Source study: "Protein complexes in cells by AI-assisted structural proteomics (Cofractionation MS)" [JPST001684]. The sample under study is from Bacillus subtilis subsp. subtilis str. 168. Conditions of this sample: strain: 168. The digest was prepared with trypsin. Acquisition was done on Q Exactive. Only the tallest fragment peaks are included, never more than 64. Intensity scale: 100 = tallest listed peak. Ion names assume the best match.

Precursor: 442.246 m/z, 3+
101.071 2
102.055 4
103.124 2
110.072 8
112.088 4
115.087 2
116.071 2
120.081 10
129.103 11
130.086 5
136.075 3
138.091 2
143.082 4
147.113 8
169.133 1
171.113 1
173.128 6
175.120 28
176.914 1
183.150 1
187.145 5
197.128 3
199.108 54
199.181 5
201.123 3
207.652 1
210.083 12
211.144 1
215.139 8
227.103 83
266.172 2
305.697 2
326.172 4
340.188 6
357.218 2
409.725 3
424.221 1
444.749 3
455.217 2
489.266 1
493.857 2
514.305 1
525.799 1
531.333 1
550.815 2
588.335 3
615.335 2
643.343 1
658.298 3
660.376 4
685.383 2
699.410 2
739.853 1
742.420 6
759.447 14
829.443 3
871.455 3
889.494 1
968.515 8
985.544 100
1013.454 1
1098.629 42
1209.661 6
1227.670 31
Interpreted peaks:
175.12,y1 +R
531.33,y4 +TVR
266.17,y4^2
660.38,y5 +E
759.45,y6 +V
444.75,y7^2 +E
985.54,y8 +P
1098.63,y9 +L
1227.67,y10 +E
227.10,b2 +PE
340.19,b3 +L
742.42,y6-NH3
968.52,y8-NH3
1209.66,y10-H2O
199.11,a2
173.13,TV-CO internal
183.15,LP-CO internal
201.12,TV internal
211.14,LP internal
326.17,PEV internal
455.22,PEVE internal
102.06,imm E
112.09,imm R-NH3
Peptide call: PELPEVETVRR
Assignment confidence: firm
Monoisotopic mass: 1323.7147 Da
Cleavages seen: 8 of 10
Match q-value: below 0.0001
Organism: Bacillus subtilis
Stretches of unproven order: T8-R10